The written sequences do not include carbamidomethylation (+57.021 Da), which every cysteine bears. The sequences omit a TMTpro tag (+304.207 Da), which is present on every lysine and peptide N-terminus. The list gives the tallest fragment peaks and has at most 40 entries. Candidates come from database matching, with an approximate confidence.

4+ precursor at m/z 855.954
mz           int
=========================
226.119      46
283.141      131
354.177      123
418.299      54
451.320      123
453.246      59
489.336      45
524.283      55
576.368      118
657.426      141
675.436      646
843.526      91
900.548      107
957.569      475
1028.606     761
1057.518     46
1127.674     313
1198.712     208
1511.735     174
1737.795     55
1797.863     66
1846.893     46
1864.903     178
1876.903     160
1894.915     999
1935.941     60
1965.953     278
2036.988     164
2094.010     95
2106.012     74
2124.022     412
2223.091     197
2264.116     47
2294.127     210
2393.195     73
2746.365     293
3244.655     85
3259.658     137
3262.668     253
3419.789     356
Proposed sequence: LASVPAGGAVAVSAAPGSAAPAAGSAPAAAEEK with a calcium ion in place of two protons (+37.947 Da); the site is not settled
Chance of being right: 90%
Also possible: -
Precursor neutral mass: 3419.787 Da
Peak annotations: y1+ = 451.320, y7+ = 1057.518, y13+ = 1511.735, y17+ = 1797.863, y18+ = 1894.915, y19+ = 1965.953, y20+ = 2036.988, y21+ = 2124.022, y22+ = 2223.091, y23+ = 2294.127, y24+ = 2393.195, y29+ = 2746.365, b1+ = 418.299, b2+ = 489.336, b3+ = 576.368, b4+ = 675.436, b6+ = 843.526, b7+ = 900.548, b8+ = 957.569, b9+ = 1028.606, b10+ = 1127.674, b11+ = 1198.712, y18-H2O+ = 1876.903, y21-H2O+ = 2106.012, b4-H2O+ = 657.426, internal PAG = 226.119, internal PAGG = 283.141, internal PAGGA = 354.177, internal PAGGAV = 453.246

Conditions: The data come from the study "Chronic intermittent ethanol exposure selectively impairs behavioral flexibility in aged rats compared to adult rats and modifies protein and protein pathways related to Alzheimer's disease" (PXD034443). Origin (species): Rattus norvegicus. Experimental condition: material: hippocampus; time: aged (70 weeks old at start); tmt mix: ethanol gavage and water gavage rats; fraction: 3. Enzyme: trypsin. The instrument in this experiment was Q Exactive HF.